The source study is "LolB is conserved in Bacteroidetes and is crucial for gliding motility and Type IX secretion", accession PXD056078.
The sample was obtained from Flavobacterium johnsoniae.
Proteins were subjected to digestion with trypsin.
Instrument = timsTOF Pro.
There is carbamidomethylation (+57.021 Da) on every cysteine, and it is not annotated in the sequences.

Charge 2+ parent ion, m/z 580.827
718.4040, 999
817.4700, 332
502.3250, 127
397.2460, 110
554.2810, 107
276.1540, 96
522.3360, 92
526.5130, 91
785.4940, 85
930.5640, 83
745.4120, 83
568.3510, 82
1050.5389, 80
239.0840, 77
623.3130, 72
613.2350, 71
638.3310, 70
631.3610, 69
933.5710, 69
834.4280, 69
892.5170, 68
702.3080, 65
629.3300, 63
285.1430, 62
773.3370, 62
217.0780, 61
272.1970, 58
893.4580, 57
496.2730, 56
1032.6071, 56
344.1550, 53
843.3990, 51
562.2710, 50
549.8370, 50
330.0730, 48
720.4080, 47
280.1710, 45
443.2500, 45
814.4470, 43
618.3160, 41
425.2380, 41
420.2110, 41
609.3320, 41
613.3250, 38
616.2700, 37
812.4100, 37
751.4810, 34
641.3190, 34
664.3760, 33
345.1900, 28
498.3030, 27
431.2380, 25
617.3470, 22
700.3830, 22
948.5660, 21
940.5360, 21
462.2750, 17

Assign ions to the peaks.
{"276.1540": "y2 +EK", "502.3250": "y4 +LL", "631.3610": "y5 +E", "718.4040": "y6 +S", "817.4700": "y7 +V", "930.5640": "y8 +I", "443.2500": "b4", "700.3830": "y6-H2O", "425.2380": "b4-H2O", "641.3190": "b6-H2O"}

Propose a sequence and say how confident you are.
1. ETIVSELLEK (confidence 99%)

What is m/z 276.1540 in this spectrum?
m/z 276.1540: y2, the last 2 residues (EK), charge 1+.